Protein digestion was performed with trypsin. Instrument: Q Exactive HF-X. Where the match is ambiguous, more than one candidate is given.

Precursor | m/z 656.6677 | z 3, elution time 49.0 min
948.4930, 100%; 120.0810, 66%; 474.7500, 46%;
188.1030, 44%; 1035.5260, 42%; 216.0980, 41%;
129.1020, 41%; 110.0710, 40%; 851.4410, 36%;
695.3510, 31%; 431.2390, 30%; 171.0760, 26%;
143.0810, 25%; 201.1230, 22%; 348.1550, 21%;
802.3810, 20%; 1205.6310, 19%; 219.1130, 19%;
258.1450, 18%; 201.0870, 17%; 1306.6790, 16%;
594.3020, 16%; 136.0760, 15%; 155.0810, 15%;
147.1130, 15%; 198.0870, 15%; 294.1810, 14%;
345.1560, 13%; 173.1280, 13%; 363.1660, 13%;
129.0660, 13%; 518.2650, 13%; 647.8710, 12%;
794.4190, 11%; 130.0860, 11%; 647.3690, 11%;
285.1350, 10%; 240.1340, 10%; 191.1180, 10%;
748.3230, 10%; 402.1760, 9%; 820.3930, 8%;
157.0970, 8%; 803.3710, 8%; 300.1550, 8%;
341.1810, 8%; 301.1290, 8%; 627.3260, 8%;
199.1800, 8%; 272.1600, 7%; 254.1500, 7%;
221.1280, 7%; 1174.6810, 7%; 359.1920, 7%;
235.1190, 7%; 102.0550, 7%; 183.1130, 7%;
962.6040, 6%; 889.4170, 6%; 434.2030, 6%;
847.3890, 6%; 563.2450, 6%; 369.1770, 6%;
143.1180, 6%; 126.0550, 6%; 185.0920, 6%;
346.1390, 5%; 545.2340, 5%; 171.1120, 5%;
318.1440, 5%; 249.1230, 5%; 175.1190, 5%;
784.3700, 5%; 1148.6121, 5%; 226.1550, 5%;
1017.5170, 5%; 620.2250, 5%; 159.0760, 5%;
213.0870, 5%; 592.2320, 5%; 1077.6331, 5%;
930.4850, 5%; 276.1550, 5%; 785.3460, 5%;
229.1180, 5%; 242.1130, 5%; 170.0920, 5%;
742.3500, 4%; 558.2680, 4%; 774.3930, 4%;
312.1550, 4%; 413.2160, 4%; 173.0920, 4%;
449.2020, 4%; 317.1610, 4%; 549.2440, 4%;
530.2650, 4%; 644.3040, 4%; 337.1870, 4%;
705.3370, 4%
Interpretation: NTFAEVTGLSPGVTYHFK
Estimated probability: 99%
Modifications: none
Chemical formula: C91H134N22O27
Calculated mass: 1966.9789 Da
Precursor mass error: +1.2 ppm
Cleavages seen: 16 of 17
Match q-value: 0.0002
Neutral mass: 1966.981 Da
Residues whose order the peaks leave open: N1-T2
Fragment assignments: 948.4930 y8+, 120.0810 imm(F), 474.7500 y8++, 188.1030 a2+, 1035.5260 y9+, 216.0980 b2+, 129.1020 y1-H2O+, 110.0710 imm(H), 851.4410 y7+, 695.3510 y5+, 431.2390 y3+, 201.1230 internal-VT, 348.1550 internal-FAE, 1205.6310 y11+, 219.1130 internal-FA, 258.1450 internal-VTG, 201.0870 internal-AE, 1306.6790 y12+, 594.3020 y4+, 136.0760 imm(Y), 155.0810 internal-PG, 147.1130 y1+, 198.0870 b2-H2O+, 294.1810 y2+, 345.1560 b3-H2O+, 173.1280 internal-VT-CO, 363.1660 b3+, 518.2650 y9++, 794.4190 y6+, 130.0860 y1-NH3+, 285.1350 internal-HF, 240.1340 internal-VTG-H2O, 191.1180 internal-FA-CO, 402.1760 internal-TYH, 157.0970 internal-GV, 300.1550 internal-AEV, 341.1810 internal-SPGV, 301.1290 internal-YH, 272.1600 internal-TGL, 254.1500 internal-PGV, 221.1280 internal-TF-CO, 359.1920 internal-TGLS, 102.0550 imm(E), 183.1130 internal-VT-H2O, 434.2030 b4+, 563.2450 b5+, 143.1180 internal-GL-CO, 185.0920 internal-SP, 346.1390 b3-NH3+, 545.2340 b5-H2O+, 171.1120 internal-GL, 249.1230 internal-TF, 1148.6121 y10+, 1017.5170 y9-H2O+, 159.0760 internal-TG, 930.4850 y8-H2O+, 229.1180 internal-EV, 242.1130 internal-SPG, 173.0920 internal-AE-CO, 449.2020 internal-TFAE, 549.2440 internal-TYHF, 644.3040 b6-H2O+